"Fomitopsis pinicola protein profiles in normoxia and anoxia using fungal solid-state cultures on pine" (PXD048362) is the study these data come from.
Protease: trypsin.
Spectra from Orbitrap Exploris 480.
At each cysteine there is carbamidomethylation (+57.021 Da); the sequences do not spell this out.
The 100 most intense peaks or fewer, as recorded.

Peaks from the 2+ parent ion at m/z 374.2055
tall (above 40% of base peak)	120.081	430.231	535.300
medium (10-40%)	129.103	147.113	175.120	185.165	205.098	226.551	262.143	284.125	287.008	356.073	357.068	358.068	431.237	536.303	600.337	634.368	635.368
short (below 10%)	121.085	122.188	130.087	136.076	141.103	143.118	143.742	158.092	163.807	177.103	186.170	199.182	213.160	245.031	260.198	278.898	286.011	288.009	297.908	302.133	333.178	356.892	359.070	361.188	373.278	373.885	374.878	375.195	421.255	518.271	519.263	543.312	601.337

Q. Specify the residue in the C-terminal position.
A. K, lysine.

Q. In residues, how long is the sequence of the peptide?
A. 7 amino acid residues.

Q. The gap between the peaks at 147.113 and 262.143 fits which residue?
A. A difference of 115.030 is observed; it matches aspartate (D), residue mass 115.027.

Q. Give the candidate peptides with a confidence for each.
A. FGLPADK
Assignment confidence: 99%
Runners-up: nothing close

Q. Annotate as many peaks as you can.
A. 147.113 y1+, 262.143 y2+, 333.178 y3+, 430.231 y4+, 543.312 y5+, 600.337 y6+, 205.098 b2+, 129.103 y1-H2O+, 130.087 y1-NH3+, 177.103 a2+, 284.125 internal PAD, 120.081 F immonium, 121.085 F immonium iso1, 431.237 y4+ iso1, 601.337 y6+ iso1

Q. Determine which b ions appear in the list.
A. b2.

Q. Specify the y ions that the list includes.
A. y1, y2, y3, y4, y5 and y6.

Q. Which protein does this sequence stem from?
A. Transketolase (DAEQUDRAFT_731391, A0A165MB99, Daedalea quercina), residues 283 to 289 (not unique: other genes encoding it, 1).

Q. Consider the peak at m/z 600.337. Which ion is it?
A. m/z 600.337 = y6+; the last 6 residues (GLPADK), charge 1+.